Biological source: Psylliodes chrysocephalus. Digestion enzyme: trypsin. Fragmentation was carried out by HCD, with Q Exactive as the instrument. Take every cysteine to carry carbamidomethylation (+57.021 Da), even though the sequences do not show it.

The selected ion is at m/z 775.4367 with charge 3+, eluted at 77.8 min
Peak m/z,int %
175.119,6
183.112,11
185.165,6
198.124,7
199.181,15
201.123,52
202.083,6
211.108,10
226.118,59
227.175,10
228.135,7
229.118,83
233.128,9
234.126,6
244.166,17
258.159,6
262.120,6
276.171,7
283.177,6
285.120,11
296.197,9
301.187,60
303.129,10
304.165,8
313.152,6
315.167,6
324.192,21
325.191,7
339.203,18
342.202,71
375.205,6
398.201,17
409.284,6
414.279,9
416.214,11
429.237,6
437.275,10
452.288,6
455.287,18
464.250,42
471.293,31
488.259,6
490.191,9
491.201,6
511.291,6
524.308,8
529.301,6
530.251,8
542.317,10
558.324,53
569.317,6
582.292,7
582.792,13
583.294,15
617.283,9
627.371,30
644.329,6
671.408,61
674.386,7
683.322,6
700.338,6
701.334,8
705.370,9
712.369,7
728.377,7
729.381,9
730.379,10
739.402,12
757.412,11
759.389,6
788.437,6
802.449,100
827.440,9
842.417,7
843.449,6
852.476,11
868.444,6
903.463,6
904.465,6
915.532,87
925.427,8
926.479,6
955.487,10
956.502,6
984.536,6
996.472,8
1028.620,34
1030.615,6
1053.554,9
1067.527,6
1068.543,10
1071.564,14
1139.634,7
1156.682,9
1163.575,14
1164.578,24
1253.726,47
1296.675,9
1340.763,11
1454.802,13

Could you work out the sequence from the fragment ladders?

From precursor m/z 775.4367 and charge 3+, the neutral mass comes to 2323.288 Da.

We read the y series from the C-terminus, starting from water plus a proton (19.018):
y2 244.166: +225.148 = maybe K + P; order not shown
y3 301.187: +57.021 = G
y5 471.293: +170.106 = maybe A + V, or G + L/I; order not shown
y6 558.324: +87.031 = S
y7 671.408: +113.084 = L/I
y8 802.449: +131.041 = M
y9 915.532: +113.083 = L/I
y10 1028.620: +113.088 = L/I
y11 1156.682: +128.062 = Q
y12 1253.726: +97.044 = P
y13 1340.763: +87.037 = S
y14 1454.802: +114.039 = N
Gap from the last y ion to MH+: 869.49 = an open gap

For the b series, read from the N-terminus and start from a proton (1.007):
b2 229.118: +228.111 = maybe D + L/I, or E + V, or M + P; order not shown
b3 342.202: +113.084 = L/I
b4 455.287: +113.085 = L/I
b5 542.317: +87.030 = S
b 757.412: +215.095 = maybe N + T, or Q + S; order not shown
b 984.536: +227.124 = maybe A + R, or L/I + N, or Q + V; order not shown
b 1071.564: +87.028 = S
b 1296.675: +225.111 = maybe P + Q; order not shown

From b 757.412, y 1454.802 and the neutral mass: 113.09 = L/I

Reading, N- to C-terminus: [228.111]LLS[215.095]LNSPQLLMLS[170.106]G[225.148] (unresolved stretches are given as masses). I and L are not distinguished.

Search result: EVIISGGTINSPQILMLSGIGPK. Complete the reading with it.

228.111 = EV (calculated 228.111)
215.095 = GGT (calculated 215.091)
170.106 = GI (calculated 170.106)
225.148 = PK (calculated 225.148)
Calculated mass 2323.282 Da; observed 2323.288 Da.

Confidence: secure
Ions assigned: 244.166 is y_2 | 301.187 is y_3 | 471.293 is y_5 | 558.324 is y_6 | 671.408 is y_7 | 802.449 is y_8 | 915.532 is y_9 | 1028.620 is y_10 | 1156.682 is y_11 | 1253.726 is y_12 | 627.371 is y_12++ | 1340.763 is y_13 | 1454.802 is y_14 | 229.118 is b_2 | 342.202 is b_3 | 455.287 is b_4 | 542.317 is b_5 | 757.412 is b_8 | 984.536 is b_10 | 1071.564 is b_11 | 1296.675 is b_13 | 283.177 is y_3-H2O | 211.108 is b_2-H2O | 324.192 is b_3-H2O | 437.275 is b_4-H2O | 524.308 is b_5-H2O | 739.402 is b_8-H2O | 852.476 is b_9-H2O | 1053.554 is b_11-H2O | 201.123 is a_2 | 198.124 is int PQ-CO | 199.181 is int II-CO | 202.083 is int NS | 226.118 is int PQ | 227.175 is int II | 228.135 is int IN | 303.129 is int SGGT | 313.152 is int SPQ | 315.167 is int INS | 339.203 is int PQI | 416.214 is int TINS | 452.288 is int PQIL